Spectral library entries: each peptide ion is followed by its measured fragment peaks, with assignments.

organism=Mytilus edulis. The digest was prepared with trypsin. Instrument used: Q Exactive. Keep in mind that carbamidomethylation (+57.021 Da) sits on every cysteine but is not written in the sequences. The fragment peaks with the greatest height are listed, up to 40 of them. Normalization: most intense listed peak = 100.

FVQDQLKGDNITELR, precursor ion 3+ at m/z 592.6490
- 129.102:45
- 136.075:43
- 173.128:23
- 175.118:47 <y1+>
- 191.117:27
- 201.122:15
- 219.148:100 <a2+>
- 233.164:16
- 244.092:25 <internal QD>
- 244.165:17
- 247.143:36 <b2+>
- 288.202:24 <y2+>
- 355.123:21
- 372.148:20 <internal QDQ>
- 400.265:15
- 403.244:15
- 432.219:19
- 459.260:21
- 460.258:22
- 483.282:17
- 488.331:15
- 516.331:21
- 518.291:35 <y4+>
- 523.284:14 <y9++>
- 589.265:19
- 718.307:15
- 725.383:15
- 732.402:39
- 745.426:27
- 756.384:18 <y13-H2O++>
- 756.888:28 <y13-NH3++>
- 765.398:17 <y13++>
- 835.434:15
- 846.446:25
- 860.444:15 <y7+>
- 874.405:21
- 917.465:82 <y8+>
- 965.566:19
- 1045.559:46 <y9+>
- 1158.642:14 <y10+>
How sure: 99%

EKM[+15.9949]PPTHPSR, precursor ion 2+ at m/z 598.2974
- 84.081:4 <imm K-NH3>
- 101.431:4
- 103.981:4
- 129.102:8
- 135.709:4
- 161.806:4
- 211.450:4
- 240.135:30 <b2-H2O+>
- 253.325:4
- 258.145:5 <b2+>
- 341.183:9 <b3-CH4SO+>
- 347.688:6 <y6++>
- 359.203:19 <y3+>
- 375.037:4
- 396.211:22 <y7++>
- 405.178:5 <b3+>
- 437.733:5
- 469.729:13 <y8++>
- 470.237:5
- 496.260:5 <y4+>
- 566.302:9 <precursor-CH4SO++>
- 593.061:5
- 694.356:17 <y6+>
- 774.389:6 <y7-NH3+>
- 791.415:100 <y7+>
- 874.446:7 <y8-CH4SO+>
- 911.040:4
- 938.450:6 <y8+>
How sure: 99%

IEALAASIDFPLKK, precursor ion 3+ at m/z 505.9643
- 110.071:35
- 120.080:100 <imm F>
- 129.102:67 <y1-H2O+>
- 130.086:21 <y1-NH3+>
- 136.076:47
- 141.102:14
- 147.112:31 <y1+>
- 157.133:43 <internal AL-CO>
- 169.133:8
- 173.091:9 <internal EA-CO>
- 173.128:19 <internal SI-CO>
- 175.119:33
- 183.148:20 <internal PL-CO>
- 185.128:54 <internal AL>
- 200.139:55
- 201.086:20 <internal EA>
- 201.123:26 <internal SI>
- 211.144:25 <internal PL>
- 215.138:72 <a2+>
- 228.134:26
- 230.112:7 <internal AAS>
- 235.107:15
- 243.133:40 <b2+>
- 256.164:27 <internal ALA>
- 275.206:29 <y2+>
- 296.160:9 <b3-H2O+>
- 314.171:29 <b3+>
- 338.181:8
- 339.237:35 <internal PLK>
- 485.343:48 <y4+>
- 530.302:16
- 627.357:39
- 632.414:45 <y5+>
- 747.447:34 <y6+>
- 748.437:17
- 798.408:21
- 860.518:18 <y7+>
- 947.551:35 <y8+>
- 1018.590:36 <y9+>
- 1089.628:27 <y10+>
How sure: 99%

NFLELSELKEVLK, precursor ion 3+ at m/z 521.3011
- 120.081:67 <imm F>
- 123.080:16
- 129.102:29 <y1-H2O+>
- 130.064:7
- 130.086:10 <y1-NH3+>
- 136.075:9
- 147.112:21 <y1+>
- 156.101:8
- 169.086:28
- 175.086:19
- 183.113:6
- 201.123:100
- 215.139:32
- 217.098:9
- 229.117:7
- 234.124:52 <a2+>
- 243.133:20
- 260.196:7 <y2+>
- 299.060:16
- 301.059:18
- 310.175:28
- 313.155:7
- 341.149:6
- 358.159:9
- 457.242:17
- 473.283:6 <y8++>
- 488.309:15 <y4+>
- 529.823:19 <y9++>
- 570.325:7
- 585.339:20 <y10-H2O++>
- 594.339:6 <y10++>
- 594.845:6 <y10++ isotope>
- 616.401:16 <y5+>
- 685.359:8
- 729.481:9 <y6+>
- 796.397:6
- 814.393:43
- 858.524:7 <y7+>
- 945.567:17 <y8+>
- 1058.642:6 <y9+>
How sure: 99%